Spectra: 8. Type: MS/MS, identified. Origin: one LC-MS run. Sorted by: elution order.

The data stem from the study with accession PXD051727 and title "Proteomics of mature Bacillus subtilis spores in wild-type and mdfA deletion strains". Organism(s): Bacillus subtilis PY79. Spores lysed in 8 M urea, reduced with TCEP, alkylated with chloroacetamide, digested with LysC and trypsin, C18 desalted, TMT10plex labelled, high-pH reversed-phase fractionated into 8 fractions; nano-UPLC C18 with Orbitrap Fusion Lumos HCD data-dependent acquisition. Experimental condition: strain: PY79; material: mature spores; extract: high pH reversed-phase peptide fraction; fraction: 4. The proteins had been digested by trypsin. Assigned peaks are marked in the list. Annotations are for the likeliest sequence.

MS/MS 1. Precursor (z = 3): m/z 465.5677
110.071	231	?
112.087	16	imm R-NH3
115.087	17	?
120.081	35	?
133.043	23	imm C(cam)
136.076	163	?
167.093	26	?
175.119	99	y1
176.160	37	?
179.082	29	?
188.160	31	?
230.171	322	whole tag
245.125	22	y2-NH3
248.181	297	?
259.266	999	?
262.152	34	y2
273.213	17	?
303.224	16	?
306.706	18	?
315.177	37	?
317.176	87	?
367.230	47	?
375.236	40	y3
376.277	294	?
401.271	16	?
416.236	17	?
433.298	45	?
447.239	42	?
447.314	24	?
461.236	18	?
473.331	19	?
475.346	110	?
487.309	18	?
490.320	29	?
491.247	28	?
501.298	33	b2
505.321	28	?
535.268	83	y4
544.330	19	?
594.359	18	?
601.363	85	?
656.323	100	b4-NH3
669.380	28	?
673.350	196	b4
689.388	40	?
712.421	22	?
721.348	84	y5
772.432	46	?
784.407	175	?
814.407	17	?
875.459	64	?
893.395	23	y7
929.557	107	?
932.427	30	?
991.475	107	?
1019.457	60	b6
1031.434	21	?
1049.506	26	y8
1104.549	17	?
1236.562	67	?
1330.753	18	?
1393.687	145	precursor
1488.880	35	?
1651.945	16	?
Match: [+229.1629]-DRGDWC[+57.0215]ISR via the M+1 peak
Probability: 99%

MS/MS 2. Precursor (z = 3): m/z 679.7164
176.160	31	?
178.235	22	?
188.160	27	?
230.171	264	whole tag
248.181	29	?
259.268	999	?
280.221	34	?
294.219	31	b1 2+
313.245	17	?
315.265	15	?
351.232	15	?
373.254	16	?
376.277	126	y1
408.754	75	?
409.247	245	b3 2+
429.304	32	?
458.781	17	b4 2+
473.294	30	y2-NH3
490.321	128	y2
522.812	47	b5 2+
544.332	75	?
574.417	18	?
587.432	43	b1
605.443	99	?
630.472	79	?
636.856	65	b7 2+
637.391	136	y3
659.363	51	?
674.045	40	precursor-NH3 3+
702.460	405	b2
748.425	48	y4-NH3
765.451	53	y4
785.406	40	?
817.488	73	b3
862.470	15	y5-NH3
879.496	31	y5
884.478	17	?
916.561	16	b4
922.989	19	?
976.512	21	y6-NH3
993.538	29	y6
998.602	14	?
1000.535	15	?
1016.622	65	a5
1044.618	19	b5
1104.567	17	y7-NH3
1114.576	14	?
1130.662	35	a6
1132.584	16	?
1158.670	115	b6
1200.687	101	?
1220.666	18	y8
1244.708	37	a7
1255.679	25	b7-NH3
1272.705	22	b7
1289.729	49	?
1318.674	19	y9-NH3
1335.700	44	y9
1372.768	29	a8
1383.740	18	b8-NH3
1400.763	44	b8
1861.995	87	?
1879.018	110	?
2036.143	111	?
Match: [+229.1629]-K[+229.1629]N[+0.9840]DVQNNQFNK[+229.1629]
Probability: 99%

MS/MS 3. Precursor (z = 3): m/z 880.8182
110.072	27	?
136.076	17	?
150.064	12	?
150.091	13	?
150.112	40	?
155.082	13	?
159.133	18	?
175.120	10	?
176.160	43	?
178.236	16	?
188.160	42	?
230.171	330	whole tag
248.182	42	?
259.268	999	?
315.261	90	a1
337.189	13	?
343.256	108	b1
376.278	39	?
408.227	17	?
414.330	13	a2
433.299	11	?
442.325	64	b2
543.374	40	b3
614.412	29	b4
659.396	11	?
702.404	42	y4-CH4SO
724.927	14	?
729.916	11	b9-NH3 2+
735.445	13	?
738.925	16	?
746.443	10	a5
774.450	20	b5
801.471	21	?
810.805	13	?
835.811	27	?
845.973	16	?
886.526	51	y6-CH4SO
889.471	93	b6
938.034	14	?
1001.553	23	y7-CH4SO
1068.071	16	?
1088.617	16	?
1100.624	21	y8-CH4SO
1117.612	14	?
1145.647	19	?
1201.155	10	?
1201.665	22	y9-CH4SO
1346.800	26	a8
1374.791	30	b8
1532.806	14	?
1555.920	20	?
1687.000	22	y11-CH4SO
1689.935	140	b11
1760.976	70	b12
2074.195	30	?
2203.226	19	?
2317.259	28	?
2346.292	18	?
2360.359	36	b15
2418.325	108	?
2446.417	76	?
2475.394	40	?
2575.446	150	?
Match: [+229.1629]-LVTAC[+57.0215]DK[+229.1629]QTVDAIK[+229.1629]ENM[+15.9949] via the M+1 peak
Probability: 95%

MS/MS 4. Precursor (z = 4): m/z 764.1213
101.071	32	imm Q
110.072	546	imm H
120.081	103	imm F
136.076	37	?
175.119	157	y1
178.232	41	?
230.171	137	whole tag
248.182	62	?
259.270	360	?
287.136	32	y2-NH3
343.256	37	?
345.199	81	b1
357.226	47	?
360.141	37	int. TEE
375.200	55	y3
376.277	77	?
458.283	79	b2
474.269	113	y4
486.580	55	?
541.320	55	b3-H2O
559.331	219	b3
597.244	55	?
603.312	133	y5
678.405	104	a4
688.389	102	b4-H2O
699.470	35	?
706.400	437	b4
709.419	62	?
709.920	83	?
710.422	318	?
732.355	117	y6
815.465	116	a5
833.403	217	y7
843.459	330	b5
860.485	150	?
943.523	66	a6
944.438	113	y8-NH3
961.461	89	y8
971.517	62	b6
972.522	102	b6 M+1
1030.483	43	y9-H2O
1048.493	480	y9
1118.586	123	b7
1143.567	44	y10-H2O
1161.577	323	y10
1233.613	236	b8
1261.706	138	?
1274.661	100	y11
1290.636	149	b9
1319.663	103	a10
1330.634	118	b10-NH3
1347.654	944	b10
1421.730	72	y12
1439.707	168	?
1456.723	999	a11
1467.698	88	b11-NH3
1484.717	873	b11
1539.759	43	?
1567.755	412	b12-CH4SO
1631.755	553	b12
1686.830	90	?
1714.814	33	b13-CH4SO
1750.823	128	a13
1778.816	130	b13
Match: [+229.1629]-DITFHQFDGGHM[+15.9949]FLLSQTEEVAER via the M+1 peak
Probability: 99%

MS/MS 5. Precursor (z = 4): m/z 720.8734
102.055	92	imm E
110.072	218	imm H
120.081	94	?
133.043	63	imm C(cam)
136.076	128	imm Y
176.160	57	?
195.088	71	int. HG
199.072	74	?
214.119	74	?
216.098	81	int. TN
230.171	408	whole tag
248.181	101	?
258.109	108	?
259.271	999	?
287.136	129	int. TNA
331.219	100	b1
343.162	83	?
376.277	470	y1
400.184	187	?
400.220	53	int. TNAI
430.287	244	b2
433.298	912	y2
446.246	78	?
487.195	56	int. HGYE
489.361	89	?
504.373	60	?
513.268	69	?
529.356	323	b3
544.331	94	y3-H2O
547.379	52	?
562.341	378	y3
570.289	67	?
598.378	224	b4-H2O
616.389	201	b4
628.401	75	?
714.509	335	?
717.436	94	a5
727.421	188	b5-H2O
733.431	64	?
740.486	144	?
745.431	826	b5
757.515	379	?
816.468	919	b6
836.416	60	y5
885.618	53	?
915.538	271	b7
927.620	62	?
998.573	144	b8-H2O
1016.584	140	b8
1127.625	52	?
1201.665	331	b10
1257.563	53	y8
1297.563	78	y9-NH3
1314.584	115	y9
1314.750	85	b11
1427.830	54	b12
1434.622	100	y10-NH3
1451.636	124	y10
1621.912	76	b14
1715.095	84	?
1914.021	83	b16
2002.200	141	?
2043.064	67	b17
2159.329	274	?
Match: [+229.1629]-TVVSEAVTNAIIHGYEENC[+57.0215]EGK[+229.1629] via the M+2 peak
Probability: 99%

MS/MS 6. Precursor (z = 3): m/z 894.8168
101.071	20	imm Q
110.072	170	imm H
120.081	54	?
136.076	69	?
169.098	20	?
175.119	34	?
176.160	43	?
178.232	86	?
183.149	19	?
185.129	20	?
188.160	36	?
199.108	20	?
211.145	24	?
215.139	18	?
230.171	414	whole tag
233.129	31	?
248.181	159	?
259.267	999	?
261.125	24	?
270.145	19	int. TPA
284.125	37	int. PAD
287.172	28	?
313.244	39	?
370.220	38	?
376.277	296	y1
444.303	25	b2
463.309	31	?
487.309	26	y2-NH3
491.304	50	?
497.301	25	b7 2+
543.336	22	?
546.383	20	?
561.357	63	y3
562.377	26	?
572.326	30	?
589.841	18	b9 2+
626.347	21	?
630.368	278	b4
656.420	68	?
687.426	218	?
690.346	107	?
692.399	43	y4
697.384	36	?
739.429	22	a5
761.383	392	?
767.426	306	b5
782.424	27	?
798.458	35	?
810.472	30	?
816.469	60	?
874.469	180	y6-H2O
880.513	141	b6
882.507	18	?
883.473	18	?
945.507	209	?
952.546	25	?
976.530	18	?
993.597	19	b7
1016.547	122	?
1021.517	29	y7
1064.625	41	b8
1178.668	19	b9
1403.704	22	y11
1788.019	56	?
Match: [+229.1629]-TLADHLLANTPADVEEAMGQK[+229.1629]
Probability: 99%

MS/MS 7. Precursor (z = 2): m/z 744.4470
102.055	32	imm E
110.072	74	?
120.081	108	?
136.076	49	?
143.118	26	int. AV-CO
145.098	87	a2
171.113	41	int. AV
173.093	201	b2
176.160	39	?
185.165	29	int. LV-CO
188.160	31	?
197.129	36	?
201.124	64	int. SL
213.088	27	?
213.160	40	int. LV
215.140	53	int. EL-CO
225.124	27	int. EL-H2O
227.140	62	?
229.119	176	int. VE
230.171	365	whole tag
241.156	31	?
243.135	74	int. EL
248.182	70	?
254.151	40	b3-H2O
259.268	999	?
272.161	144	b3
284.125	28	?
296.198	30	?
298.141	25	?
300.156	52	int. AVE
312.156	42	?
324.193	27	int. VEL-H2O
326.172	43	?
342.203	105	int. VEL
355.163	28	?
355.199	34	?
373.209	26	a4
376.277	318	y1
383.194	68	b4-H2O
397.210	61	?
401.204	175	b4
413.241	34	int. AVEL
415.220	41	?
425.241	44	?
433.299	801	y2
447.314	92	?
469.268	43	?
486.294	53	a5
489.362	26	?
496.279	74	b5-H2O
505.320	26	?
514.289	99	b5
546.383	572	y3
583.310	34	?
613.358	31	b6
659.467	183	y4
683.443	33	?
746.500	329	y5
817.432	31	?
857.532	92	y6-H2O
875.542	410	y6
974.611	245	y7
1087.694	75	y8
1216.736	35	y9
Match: TAVELVESLLGK[+229.1629]
Probability: 99%

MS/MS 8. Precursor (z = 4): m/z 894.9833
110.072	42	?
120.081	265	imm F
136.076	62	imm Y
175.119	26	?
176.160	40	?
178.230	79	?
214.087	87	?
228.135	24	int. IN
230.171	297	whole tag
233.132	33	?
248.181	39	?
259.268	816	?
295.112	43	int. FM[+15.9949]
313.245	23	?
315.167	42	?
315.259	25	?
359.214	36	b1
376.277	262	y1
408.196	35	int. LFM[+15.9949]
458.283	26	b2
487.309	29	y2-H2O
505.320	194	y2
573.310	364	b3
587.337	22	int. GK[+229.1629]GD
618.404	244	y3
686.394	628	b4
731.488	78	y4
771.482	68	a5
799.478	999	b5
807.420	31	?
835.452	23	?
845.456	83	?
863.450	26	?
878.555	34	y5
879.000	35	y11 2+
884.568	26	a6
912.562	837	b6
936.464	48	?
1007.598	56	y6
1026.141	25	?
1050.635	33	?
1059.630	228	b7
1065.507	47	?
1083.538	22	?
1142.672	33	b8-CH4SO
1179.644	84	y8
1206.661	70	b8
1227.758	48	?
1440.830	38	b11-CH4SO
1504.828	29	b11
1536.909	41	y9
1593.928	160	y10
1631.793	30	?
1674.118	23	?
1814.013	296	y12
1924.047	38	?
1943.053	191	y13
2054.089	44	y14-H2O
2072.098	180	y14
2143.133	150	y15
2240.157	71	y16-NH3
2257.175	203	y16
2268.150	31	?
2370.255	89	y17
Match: [+229.1629]-EVDLILFM[+15.9949]INAEEGYGK[+229.1629]GDEFIIEK[+229.1629] via the M+1 peak
Probability: 95%